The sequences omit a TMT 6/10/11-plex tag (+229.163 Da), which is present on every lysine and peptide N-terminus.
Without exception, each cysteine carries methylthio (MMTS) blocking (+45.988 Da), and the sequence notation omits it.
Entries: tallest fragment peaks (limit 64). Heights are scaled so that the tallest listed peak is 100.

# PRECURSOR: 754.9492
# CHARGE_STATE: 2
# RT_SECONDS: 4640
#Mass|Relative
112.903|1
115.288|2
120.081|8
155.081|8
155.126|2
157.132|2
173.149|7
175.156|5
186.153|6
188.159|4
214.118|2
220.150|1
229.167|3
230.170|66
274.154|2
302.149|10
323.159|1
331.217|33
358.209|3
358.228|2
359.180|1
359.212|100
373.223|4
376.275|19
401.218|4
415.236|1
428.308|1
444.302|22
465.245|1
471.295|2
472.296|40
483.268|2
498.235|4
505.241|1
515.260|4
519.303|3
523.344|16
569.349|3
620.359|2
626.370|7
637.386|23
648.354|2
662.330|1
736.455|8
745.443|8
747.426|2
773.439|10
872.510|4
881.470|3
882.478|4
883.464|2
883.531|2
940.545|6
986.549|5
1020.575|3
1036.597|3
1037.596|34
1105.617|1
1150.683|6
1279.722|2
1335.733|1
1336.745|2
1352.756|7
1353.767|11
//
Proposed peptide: ELPGFVNFK
Reliability: 0.99
Other candidates: none found
PTMs: only the fixed ones | Monoisotopic mass: 1507.8804 Da | Bond coverage: 8 of 8 | Observed mass: 1507.884 Da
Assigned peaks: 376.275 -> y1, 523.344 -> y2, 637.386 -> y3, 736.455 -> y4, 883.531 -> y5, 940.545 -> y6, 1037.596 -> y7, 519.303 -> y7^2+, 1150.683 -> y8, 359.212 -> b1, 472.296 -> b2, 569.349 -> b3, 626.370 -> b4, 773.439 -> b5, 872.510 -> b6, 986.549 -> b7, 620.359 -> y3-17, 1020.575 -> y7-17, 331.217 -> a1, 444.302 -> a2, 745.443 -> a5, 155.081 -> int PG, 214.118 -> int VN, 302.149 -> int PGF, 401.218 -> int PGFV, 415.236 -> int LPGF, 515.260 -> int PGFVN, 662.330 -> int PGFVNF, 120.081 -> immonium F, 230.170 -> whole tag

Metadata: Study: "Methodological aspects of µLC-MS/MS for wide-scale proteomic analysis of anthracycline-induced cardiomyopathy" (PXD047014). The sample was taken from Oryctolagus cuniculus. LV myocardium lysed in SDC/urea, TCEP/MMTS, acetone precipitation, Lys-C/trypsin digestion, TMT 10-plex labelling and pooling, high-pH reversed-phase fractionation, microflow (HALO C18, 1 mm) or nanoflow LC on Q Exactive Plus, positive mode MS2. The sample: strain: New Zealand White; material: left ventricular myocardium; tmt channels: daunorubicin-treated and saline control, 3 animals each. The digesting enzyme was trypsin. Peptide fragmentation: HCD.